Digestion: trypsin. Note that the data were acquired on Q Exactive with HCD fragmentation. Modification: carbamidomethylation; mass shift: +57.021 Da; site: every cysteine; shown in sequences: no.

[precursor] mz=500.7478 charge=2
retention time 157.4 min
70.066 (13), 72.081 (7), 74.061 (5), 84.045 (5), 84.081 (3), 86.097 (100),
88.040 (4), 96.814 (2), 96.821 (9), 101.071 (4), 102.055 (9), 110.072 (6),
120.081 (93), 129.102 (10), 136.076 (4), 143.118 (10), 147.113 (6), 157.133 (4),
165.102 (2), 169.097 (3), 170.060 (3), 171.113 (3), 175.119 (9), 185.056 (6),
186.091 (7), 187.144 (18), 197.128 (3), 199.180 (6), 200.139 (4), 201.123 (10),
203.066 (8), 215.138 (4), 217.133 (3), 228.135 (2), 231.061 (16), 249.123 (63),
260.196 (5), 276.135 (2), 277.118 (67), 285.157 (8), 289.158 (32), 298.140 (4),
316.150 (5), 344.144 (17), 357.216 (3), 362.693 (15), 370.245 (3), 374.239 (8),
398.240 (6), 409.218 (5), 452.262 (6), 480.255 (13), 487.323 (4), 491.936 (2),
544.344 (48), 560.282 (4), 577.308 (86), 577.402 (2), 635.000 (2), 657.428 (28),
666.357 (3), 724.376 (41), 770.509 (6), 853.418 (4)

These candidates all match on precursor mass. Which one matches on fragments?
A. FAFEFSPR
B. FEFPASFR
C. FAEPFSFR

Option B. b and y ions that find a matching peak: 2 for A, 9 for B and 3 for C.

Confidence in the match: high
Explained peaks: {"120.081": "immonium F", "577.308": "y5", "277.118": "b2", "249.123": "a2", "724.376": "y6", "289.158": "y5(2+)", "362.693": "y6(2+)", "480.255": "y4", "70.066": "immonium P", "175.119": "y1", "102.055": "immonium E", "409.218": "y3", "84.045": "immonium E-18", "853.418": "y7", "560.282": "y5-17", "169.097": "int PA"}